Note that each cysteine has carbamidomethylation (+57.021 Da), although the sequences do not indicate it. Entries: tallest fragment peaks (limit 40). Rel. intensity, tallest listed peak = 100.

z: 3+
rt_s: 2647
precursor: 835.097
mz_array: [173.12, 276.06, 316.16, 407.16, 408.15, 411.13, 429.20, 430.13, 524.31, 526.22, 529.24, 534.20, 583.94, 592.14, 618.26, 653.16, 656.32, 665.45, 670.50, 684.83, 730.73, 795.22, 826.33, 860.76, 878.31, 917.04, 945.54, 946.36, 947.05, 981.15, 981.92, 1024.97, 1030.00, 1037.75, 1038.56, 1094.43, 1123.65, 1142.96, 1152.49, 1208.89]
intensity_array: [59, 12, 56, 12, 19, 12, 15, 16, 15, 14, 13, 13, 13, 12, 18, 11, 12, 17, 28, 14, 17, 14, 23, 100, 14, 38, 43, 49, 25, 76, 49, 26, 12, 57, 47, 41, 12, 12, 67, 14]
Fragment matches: 407.16 is y3 +PYK, 860.76 is y16^2, 917.04 is y17^2 +L, 945.54 is y18^2 +G, 981.15 is y19^2 +A, 1037.75 is y20^2 +L, 1094.43 is y21^2 +L, 316.16 is b3 +TVD, 429.20 is b4 +L, 670.50 is b7 +LAG, 411.13 is b4-H2O, 524.31 is b5-H2O, 173.12 is a2
Sequences that fit: {"TVDLLAGLGAERPETANTAQSPYK selected as M+1": "leaning", "TVDLLAGLGAERPETANTAQ(deam)SPYK": "doubtful"}

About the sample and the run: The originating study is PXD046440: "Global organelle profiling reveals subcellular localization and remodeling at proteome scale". Species listed for the study: Homo sapiens and Human coronavirus OC43. Experimental condition: strain: HEK293; material: cells. For digestion, trypsin was used. Recorded with HCD fragmentation (instrument: Orbitrap Fusion Lumos). The fragment scans are low resolution (about ±0.5 m/z).